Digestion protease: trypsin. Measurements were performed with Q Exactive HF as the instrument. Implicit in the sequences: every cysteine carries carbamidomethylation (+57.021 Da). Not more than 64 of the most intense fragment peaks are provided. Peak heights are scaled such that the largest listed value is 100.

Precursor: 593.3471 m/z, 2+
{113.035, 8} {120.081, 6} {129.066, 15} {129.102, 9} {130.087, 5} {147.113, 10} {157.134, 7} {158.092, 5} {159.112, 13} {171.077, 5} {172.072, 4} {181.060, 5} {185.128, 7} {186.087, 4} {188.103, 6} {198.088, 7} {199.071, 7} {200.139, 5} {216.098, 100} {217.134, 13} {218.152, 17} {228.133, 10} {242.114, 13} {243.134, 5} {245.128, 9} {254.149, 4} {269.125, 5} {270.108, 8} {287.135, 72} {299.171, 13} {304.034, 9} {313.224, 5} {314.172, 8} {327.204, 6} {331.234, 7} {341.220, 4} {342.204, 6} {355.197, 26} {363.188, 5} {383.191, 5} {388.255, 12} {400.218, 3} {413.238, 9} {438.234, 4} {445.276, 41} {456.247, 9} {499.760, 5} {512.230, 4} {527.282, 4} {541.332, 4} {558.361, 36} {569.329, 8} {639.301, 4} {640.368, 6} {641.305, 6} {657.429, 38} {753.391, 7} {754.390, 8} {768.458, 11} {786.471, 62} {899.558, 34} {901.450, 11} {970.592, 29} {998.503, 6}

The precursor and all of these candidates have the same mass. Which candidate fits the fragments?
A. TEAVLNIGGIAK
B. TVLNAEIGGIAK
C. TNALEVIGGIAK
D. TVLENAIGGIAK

C.

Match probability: 99%
Peak assignments: 216.098 b2, 287.135 b3, 786.471 y8, 445.276 y5, 657.429 y7, 558.361 y6, 899.558 y9, 970.592 y10, 218.152 y2, 299.171 internal NAL, 388.255 y4, 768.458 y8-H2O, 147.113 y1, 228.133 internal IGG, 129.102 y1-H2O, 413.238 internal ALEV, 314.172 internal ALE, 270.108 b3-NH3, 198.088 b2-H2O, 199.071 b2-NH3, 185.128 internal AL, 157.134 internal AL-CO, 331.234 y3, 327.204 internal VIGG, 188.103 a2, 342.204 internal LEV, 200.139 y2-H2O, 130.087 y1-NH3, 269.125 b3-H2O, 383.191 b4-NH3, 158.092 internal NA-CO, 313.224 y3-H2O, 243.134 internal LE, 512.230 b5-NH3, 541.332 y6-NH3, 341.220 internal IGGI, 186.087 internal NA, 400.218 b4